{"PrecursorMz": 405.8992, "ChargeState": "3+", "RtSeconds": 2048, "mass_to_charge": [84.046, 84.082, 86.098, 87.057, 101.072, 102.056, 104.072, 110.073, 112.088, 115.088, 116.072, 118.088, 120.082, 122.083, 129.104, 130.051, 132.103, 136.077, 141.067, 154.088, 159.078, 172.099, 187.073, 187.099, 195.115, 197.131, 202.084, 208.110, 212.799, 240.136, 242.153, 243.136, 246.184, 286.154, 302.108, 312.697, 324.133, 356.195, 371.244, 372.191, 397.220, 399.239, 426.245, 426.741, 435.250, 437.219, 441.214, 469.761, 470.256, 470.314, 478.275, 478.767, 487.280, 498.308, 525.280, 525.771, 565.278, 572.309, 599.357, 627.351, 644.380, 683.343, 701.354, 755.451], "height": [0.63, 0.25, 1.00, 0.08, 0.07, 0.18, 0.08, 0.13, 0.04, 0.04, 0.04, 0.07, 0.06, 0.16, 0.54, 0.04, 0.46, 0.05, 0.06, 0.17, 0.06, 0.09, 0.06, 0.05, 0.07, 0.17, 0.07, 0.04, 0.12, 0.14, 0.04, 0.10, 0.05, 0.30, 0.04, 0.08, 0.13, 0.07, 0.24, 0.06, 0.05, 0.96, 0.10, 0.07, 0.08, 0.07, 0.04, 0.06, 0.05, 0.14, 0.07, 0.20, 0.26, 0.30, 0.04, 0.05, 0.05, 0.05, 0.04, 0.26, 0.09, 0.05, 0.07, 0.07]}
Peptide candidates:
- RELVEKNSQL (confidence 99%)
Mods: none
Elemental formula: C51H90N16O18
Explained intensity: 64%
Bonds covered: 8 of 9
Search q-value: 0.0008
Protein match: TSC22 domain family protein 3 (TSC22D3, Q99576)
Taxon: Homo sapiens
Marked peaks: y1 +L at 132.103; b2 +RE at 286.154; b3 +L at 399.239; b4 +V at 498.308; b5 +E at 627.351; b6 +K at 755.451; b7^2 +N at 435.250; b8^2 +S at 478.767; y2-H2O at 242.153; y2-NH3 at 243.136; y5-NH3 at 572.309; y6-NH3 at 701.354; b7-H2O^2 at 426.245; b7-NH3^2 at 426.741; b8-H2O^2 at 469.761; b8-NH3^2 at 470.256; a3 at 371.244; a4 at 470.314; a5 at 599.357; int. NS at 202.084; int. EKN at 372.191; immonium E-H2O at 84.046; immonium K-NH3 at 84.082; immonium L/I at 86.098; immonium N at 87.057; immonium Q at 101.072; immonium E at 102.056; immonium R-NH3 at 112.088

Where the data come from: Species of origin: Homo sapiens. Conditions of this sample: strain: HAP1; material: cultured cells; extract: HLA class I immunopeptides (W6/32 immunoprecipitation). The spectra come from peptides that were not subjected to protease digestion. Spectra were recorded on Q Exactive HF using HCD fragmentation.